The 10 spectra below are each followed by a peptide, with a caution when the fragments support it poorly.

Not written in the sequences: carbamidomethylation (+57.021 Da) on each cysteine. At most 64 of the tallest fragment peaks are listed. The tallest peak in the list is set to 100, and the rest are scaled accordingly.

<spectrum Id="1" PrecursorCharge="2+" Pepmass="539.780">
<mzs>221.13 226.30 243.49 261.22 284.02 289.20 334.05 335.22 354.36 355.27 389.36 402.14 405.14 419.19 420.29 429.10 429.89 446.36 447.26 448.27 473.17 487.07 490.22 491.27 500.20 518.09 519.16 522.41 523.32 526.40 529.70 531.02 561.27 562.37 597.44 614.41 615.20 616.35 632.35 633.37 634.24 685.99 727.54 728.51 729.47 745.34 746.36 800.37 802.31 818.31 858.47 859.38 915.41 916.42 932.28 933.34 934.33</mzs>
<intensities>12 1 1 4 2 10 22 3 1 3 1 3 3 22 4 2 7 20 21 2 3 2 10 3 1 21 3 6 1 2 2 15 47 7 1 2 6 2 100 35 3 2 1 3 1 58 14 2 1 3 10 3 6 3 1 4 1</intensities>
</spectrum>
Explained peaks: 261.22 y2 +NK, 446.36 y4 +GQ, 561.27 y5 +D, 632.35 y6 +A, 745.34 y7 +L, 858.47 y8 +L, 429.89 y8++, 221.13 b2 +YG, 334.05 b3 +L, 447.26 b4 +L, 818.31 b8, 614.41 y6-H2O, 419.19 a4, 490.22 a5, 531.02 precursor-H2O++, 448.27 b4 iso1, 562.37 y5 iso1, 746.36 y7 iso1, 859.38 y8 iso1
Proposed sequence: YGLLADGQNK (confidence 99%)
PTMs: none; Elemental formula: C47H75N13O16; Cleavages seen: 6 of 9

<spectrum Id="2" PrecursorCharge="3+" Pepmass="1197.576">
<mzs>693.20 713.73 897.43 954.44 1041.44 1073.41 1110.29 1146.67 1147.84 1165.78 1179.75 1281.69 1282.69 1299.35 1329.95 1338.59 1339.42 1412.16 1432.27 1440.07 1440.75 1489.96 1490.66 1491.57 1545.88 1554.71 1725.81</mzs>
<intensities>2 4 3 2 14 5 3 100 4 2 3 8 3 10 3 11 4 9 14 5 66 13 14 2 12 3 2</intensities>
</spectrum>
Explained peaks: 954.44 y9, 713.73 y14++, 1146.67 y21++, 1281.69 y24++ +NGV, 1412.16 y26++ +FN, 1440.75 y27++ +G, 1490.66 y28++ +V, 1554.71 y29++ +Q, 1299.35 b12, 1725.81 b16, 693.20 b6-H2O, 1041.44 y10 or y19++, 1338.59 y25++ or b25-H2O++
Proposed sequence: ELLQQVGFNNGVPISEEFYSANISGGHNDDLAR (confidence 90%)
PTMs: none; Elemental formula: C156H236N44O54; Cleavages seen: 9 of 32

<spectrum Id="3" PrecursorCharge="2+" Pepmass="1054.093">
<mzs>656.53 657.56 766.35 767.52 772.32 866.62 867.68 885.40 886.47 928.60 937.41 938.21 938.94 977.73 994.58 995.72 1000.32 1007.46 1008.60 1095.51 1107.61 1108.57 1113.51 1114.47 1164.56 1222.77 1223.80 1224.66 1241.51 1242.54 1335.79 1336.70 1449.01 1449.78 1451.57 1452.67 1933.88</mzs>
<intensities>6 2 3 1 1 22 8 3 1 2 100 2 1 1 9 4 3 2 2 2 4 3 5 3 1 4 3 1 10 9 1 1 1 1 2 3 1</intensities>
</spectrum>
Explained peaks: 656.53 y6, 866.62 y8 +PL, 994.58 y9 +Q, 1107.61 y10 +L, 1222.77 y11 +D, 937.41 y17++, 772.32 b7, 885.40 b8 +L, 1000.32 b9 +D, 1113.51 b10 +L, 1241.51 b11 +Q, 1451.57 b13 +PL, 1095.51 b10-H2O, 657.56 y6 iso1, 867.68 y8 iso1, 886.47 b8 iso1, 995.72 y9 iso1, 1108.57 y10 iso1, 1114.47 b10 iso1, 1223.80 y11 iso1, 1242.54 b11 iso1
Proposed sequence: YAPPTELLDLQPLPVTALR (confidence 55%) or YAPPTELIDLQPLPVTALR (confidence 35%)
Leucine and isoleucine cannot be told apart here.

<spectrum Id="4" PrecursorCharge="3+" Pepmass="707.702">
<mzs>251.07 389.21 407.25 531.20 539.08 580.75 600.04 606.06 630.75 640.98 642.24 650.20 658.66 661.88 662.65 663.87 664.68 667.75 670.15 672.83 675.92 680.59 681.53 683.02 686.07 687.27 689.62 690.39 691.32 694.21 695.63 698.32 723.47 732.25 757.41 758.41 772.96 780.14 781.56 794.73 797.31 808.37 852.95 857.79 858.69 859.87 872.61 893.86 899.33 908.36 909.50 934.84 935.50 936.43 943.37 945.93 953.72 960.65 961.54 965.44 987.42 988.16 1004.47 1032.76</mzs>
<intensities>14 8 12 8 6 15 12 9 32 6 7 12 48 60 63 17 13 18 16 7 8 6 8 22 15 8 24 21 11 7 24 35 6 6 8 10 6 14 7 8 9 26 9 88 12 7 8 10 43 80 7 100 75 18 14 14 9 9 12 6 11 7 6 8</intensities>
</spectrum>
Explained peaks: 407.25 y3 +TWT, 961.54 y9, 1004.47 y18++, 531.20 b9++, 580.75 b10++ +V, 667.75 b12++ +SS, 772.96 b14++ +PI, 808.37 b15++ +A, 857.79 b16++ +V, 908.36 b17++ +T, 389.21 y3-H2O, 670.15 y18+++ or b6-H2O
Proposed sequence: LVWSSDHHVVSSPIAVTWT (confidence 98%)
PTMs: none; Elemental formula: C98H145N25O28; Cleavages seen: 8 of 18; Protein match: Os03g0761500 protein (Os03g0761500, A3AMX9)

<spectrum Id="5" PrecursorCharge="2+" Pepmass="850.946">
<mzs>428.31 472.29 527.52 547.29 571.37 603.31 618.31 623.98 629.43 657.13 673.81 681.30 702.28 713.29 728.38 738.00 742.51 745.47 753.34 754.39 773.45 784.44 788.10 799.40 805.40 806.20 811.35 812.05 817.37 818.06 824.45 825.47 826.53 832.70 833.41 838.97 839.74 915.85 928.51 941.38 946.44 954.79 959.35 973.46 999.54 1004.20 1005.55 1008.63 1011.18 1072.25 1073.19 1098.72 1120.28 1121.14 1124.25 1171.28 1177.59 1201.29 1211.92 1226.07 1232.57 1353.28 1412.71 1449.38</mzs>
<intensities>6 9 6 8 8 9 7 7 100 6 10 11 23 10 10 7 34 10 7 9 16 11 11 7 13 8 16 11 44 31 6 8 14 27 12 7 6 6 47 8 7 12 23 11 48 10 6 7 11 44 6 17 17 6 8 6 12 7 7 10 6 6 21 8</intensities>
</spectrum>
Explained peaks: 629.43 y6, 742.51 y7 +L, 928.51 y9 +AD, 999.54 y10 +A, 1098.72 y11 +V, 603.31 b6, 702.28 b7 +V, 773.45 b8 +A, 959.35 b10 +AD, 1412.71 b15, 428.31 y4-NH3, 472.29 b5-H2O, 826.53 b9-H2O, 941.38 b10-H2O, 745.47 a8
Proposed sequence: MGVMALVAADLPSGVNR (confidence 90%)
PTMs: none; Elemental formula: C72H125N21O22S2; Cleavages seen: 6 of 16

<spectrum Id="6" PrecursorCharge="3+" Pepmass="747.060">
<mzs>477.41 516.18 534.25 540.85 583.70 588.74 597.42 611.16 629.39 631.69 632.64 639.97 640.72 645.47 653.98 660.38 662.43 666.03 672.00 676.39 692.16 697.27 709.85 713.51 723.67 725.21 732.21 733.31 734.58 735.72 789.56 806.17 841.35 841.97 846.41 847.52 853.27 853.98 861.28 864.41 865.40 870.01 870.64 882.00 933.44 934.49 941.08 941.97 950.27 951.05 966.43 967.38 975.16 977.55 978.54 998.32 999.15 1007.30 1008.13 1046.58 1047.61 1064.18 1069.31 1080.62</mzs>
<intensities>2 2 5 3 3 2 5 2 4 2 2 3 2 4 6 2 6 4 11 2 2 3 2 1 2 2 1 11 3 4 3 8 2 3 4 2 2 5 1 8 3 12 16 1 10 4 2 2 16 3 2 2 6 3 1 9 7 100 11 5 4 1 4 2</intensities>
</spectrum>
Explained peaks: 534.25 y5, 662.43 y6 +Q, 733.31 y7 +A, 846.41 y8 +L, 933.44 y9 +S, 1046.58 y10 +L, 806.17 y15++, 841.35 y16++ +A, 870.01 y17++ +G, 950.27 y18++ +C, 1007.30 y19++ +N, 672.00 y19+++, 629.39 b6, 540.85 b10++, 597.42 b11++ +L, 653.98 b12++ +L, 789.56 b15++ +SLA, 975.16 b18++ +QGW, 998.32 y19-H2O++ or y19-NH3++, 847.52 y8 iso1, 934.49 y9 iso1, 1047.61 y10 iso1
Proposed sequence: LINCGAINSHLLSLAQGWGSK (confidence 99%)
PTMs: only the fixed ones; Elemental formula: C98H159N29O29S; Cleavages seen: 13 of 20; Protein match: HECT-type E3 ubiquitin transferase (OsJ_35924, B9GCX0)

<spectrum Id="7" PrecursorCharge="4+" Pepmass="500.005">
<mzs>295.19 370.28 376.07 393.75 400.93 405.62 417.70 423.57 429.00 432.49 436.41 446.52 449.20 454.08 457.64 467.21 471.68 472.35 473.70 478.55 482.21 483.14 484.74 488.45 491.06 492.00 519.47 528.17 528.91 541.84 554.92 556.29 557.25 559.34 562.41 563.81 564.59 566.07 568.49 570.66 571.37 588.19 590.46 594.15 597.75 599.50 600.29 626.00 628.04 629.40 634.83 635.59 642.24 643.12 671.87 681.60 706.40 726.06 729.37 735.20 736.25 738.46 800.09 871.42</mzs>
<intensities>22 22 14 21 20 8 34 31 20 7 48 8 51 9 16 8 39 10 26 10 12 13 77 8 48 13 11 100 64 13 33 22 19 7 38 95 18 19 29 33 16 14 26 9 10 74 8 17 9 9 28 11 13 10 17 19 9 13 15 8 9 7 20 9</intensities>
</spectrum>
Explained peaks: 405.62 y7++, 449.20 y8++ +S, 484.74 y9++ +A, 528.17 y10++ +S, 563.81 y11++ +A, 599.50 y12++ +A, 634.83 y13++ +A, 423.57 y13+++, 528.91 b4, 800.09 b7 +SLA, 471.68 b9++ +AA, 594.15 b12++ +SAS
Proposed sequence: FFFSSLAAASASASSPHRR (confidence 99%)
PTMs: none; Elemental formula: C89H133N27O26; Cleavages seen: 8 of 18

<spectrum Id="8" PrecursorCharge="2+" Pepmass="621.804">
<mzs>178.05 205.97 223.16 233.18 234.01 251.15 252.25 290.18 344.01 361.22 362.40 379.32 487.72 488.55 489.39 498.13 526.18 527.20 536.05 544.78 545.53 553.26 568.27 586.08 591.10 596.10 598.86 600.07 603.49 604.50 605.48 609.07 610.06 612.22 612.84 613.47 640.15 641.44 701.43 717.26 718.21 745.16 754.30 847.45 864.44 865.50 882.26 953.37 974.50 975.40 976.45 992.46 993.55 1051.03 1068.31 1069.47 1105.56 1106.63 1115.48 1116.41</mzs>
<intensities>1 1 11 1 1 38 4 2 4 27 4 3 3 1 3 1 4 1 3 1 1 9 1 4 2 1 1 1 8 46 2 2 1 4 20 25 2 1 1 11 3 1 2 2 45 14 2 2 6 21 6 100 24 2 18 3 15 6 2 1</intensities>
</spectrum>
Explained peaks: 290.18 y2 +DR, 489.39 y4 +QA, 717.26 y6 +NN, 864.44 y7 +F, 992.46 y8 +Q, 1105.56 y9 +L, 553.26 y9++, 251.15 b2 +HL, 379.32 b3 +Q, 754.30 b6 +FNN, 953.37 b8 +QA, 1068.31 b9 +D, 974.50 y8-H2O, 975.40 y8-NH3, 487.72 y8-H2O++, 223.16 a2, 361.22 y3 or b3-H2O, 612.84 precursor-H2O++, 718.21 y6 iso1, 865.50 y7 iso1, 976.45 y8-NH3 iso1, 993.55 y8 iso1, 1069.47 b9 iso1, 1106.63 y9 iso1
Proposed sequence: HLQFNNQADR (confidence 99%)
PTMs: none; Elemental formula: C52H79N19O17; Cleavages seen: 7 of 9; Protein match: Isocitrate dehydrogenase (Os01g0276100, A0A8J8Y8S3)

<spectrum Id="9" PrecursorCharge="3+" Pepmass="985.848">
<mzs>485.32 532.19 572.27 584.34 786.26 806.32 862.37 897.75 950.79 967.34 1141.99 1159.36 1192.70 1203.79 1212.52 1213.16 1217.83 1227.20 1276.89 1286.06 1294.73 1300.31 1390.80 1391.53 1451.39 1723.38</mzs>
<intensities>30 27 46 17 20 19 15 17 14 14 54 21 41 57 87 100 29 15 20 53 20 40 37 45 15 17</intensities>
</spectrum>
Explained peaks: 485.32 y3 +FYR, 572.27 y4 +S, 786.26 y6 +LT, 1212.52 y22++, 1286.06 y23++ +F, 532.19 b5, 806.32 b16++, 862.37 b17++ +I, 897.75 b18++ +A, 1141.99 b22++, 1192.70 b23++ +T, 1391.53 b26++ +SFY, 1203.79 y22-H2O++, 1227.20 b24-H2O++
Proposed sequence: SLALFPGQGGDLLELVIACSQLTSFYR (confidence 60%)

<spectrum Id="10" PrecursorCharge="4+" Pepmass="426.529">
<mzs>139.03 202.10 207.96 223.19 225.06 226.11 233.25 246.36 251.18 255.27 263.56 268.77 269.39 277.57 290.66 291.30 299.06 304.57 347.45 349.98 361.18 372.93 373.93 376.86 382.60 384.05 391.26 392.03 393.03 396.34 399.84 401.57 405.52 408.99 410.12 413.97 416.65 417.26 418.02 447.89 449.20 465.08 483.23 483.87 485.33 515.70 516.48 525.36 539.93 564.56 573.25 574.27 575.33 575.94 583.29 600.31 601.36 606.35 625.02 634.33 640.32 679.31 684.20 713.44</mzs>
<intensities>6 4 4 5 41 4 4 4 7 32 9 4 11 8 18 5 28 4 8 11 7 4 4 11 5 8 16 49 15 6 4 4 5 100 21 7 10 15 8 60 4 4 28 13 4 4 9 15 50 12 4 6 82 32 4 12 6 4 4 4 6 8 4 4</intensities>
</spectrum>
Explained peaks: 485.33 y5, 447.89 y9++, 299.06 y9+++, 539.93 y11++ +LA, 575.33 y12++ +A, 384.05 y12+++, 625.02 y13++ +V, 417.26 y13+++, 483.23 y10++ or y15+++
Proposed sequence: KKTPVALAPIAKPLAGK (confidence 95%)
PTMs: none; Elemental formula: C80H143N21O19; Cleavages seen: 5 of 16; Protein match: H/ACA ribonucleoprotein complex subunit 2 (Os06g0274200, B9FSQ2)

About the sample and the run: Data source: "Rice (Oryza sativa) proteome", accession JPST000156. The biological source of the sample is Oryza sativa. The digestion used trypsin. Data were collected on LTQ Orbitrap. Fragment masses are of low resolution, good to about 0.5 m/z.